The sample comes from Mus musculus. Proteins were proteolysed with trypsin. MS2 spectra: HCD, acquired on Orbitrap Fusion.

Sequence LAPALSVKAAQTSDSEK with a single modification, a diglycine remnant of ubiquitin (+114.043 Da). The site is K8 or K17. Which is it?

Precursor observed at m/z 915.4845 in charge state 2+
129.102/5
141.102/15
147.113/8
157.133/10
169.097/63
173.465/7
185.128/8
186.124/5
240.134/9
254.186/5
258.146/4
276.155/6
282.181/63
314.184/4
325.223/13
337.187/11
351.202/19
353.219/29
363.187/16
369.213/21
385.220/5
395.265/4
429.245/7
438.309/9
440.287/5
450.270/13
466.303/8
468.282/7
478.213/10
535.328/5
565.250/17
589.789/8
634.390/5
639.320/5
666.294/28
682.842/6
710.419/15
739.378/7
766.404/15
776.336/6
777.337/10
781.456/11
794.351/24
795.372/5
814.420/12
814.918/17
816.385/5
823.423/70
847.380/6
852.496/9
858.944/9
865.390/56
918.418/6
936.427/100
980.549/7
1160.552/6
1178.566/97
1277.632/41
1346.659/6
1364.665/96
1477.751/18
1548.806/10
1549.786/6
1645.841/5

y6 at 666.294, y8 at 865.390 and y9 at 936.427: consistent with K8, not with K17. The modification is located at K8, i.e. LAPALSVK[GG]AAQTSDSEK.

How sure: 99%
Matched peaks: 129.102 = y1-H2O; 141.102 = internal-AP-CO; 147.113 = y1; 157.133 = a2; 169.097 = internal-AP; 185.128 = b2; 240.134 = internal-APA; 254.186 = a3; 258.146 = y2-H2O; 276.155 = y2; 282.181 = b3; 314.184 = internal-K[GG]A; 325.223 = a4; 353.219 = b4; 363.187 = y3; 369.213 = internal-PALS; 385.220 = internal-K[GG]AA; 429.245 = internal-SVK[GG]; 438.309 = a5; 466.303 = b5; 468.282 = internal-PALSV; 478.213 = y4; 535.328 = b6-H2O; 565.250 = y5; 589.789 = y10(2+); 634.390 = b7-H2O; 639.320 = y11(2+); 666.294 = y6; 682.842 = y12(2+); 710.419 = internal-PALSVK[GG]; 739.378 = y13(2+); 776.336 = y7-H2O; 794.351 = y7; 814.420 = y15-H2O(2+); 814.918 = y15-H2O(2+) M+1; 823.423 = y15(2+); 847.380 = y8-H2O; 858.944 = y16(2+); 865.390 = y8; 918.418 = y9-H2O; 936.427 = y9; 1160.552 = y10-H2O; 1178.566 = y10; 1277.632 = y11; 1346.659 = y12-H2O; 1364.665 = y12; 1477.751 = y13; 1645.841 = y15